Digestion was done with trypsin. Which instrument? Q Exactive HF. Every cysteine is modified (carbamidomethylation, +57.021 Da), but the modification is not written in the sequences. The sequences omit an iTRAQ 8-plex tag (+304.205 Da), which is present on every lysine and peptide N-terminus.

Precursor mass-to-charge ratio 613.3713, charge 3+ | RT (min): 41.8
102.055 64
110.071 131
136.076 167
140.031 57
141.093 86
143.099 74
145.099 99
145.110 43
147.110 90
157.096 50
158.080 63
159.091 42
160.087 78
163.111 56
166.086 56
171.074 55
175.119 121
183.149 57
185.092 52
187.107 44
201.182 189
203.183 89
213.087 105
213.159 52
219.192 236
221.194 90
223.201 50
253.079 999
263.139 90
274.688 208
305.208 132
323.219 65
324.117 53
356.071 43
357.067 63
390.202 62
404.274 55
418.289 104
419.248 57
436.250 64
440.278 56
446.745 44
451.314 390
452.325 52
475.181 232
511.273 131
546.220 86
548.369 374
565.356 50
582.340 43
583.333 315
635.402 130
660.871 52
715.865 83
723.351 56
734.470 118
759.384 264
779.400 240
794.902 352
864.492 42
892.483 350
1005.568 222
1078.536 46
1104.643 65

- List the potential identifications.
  {"MQTGGLLVVSPK": 0.99}

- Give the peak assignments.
  y2++ 274.688, b1 436.250, y1 451.314, y2 548.369, y3 635.402, y4 734.470, b5 779.400, a6 864.492, b6 892.483, b7 1005.568, b8 1104.643

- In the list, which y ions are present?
  y1, y2, y3 and y4.

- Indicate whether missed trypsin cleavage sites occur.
  No.